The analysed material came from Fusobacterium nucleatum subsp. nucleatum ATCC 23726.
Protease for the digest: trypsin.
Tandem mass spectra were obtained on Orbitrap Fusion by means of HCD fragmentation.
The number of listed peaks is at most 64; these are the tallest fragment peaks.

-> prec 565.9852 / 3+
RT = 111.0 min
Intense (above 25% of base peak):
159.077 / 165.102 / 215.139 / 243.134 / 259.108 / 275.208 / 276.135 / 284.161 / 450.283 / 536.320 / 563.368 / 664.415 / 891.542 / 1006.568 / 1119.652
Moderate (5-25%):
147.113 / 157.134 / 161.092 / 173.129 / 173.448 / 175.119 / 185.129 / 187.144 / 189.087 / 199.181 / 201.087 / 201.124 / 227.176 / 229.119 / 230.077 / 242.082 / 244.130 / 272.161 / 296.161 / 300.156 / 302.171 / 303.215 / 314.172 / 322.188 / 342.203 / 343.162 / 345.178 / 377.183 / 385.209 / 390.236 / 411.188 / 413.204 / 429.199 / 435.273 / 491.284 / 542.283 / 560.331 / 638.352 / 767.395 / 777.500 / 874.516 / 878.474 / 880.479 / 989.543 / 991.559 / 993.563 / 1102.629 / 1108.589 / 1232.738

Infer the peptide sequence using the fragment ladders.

The precursor has m/z 565.9852 and charge 3+, which gives a neutral mass of 1694.934 Da.

y fragments, read from the C-terminus, starting with one water and one proton (19.018):
y1 147.113: +128.095 = K
y2 303.215: +156.102 = R
y3 450.283: +147.068 = F
y4 563.368: +113.085 = L/I
y5 664.415: +101.047 = T
y6 777.500: +113.085 = L/I
y7 891.542: +114.042 = N
y8 1006.568: +115.026 = D
y9 1119.652: +113.084 = L/I
y10 1232.738: +113.086 = L/I
Subtracting the last y ion from MH+: 463.20 = an unassigned stretch

b series, read from the N-terminus, starting from a proton (1.007):
b2 276.135: +275.128 = tentatively F + Q, or K + M(+15.99), order unknown
b3 377.183: +101.048 = T

Given the precursor mass, the b ion at 377.183 and the y ion at 1232.738 break bonds that are 87.03 apart: S

So far the sequence reads {275.128}TSLLDNLTLFRK, with masses in place of the unread parts. Leu and Ile weigh the same, so both are written L.

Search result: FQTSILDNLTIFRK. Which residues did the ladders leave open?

275.128: FQ, 275.127 by calculation
The peptide's calculated mass is 1694.936 Da.

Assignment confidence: confident
Annotated peaks: 147.113 y1 +K, 303.215 y2 +R, 450.283 y3 +F, 563.368 y4 +I, 664.415 y5 +T, 777.500 y6 +L, 891.542 y7 +N, 1006.568 y8 +D, 1119.652 y9 +L, 560.331 y9++, 1232.738 y10 +I, 276.135 b2 +FQ, 377.183 b3 +T, 874.516 y7-NH3, 989.543 y8-NH3, 1102.629 y9-NH3, 259.108 b2-NH3, 284.161 internal-TSI-H2O, 302.171 internal-TSI, 342.203 internal-ILD, 343.162 internal-LDN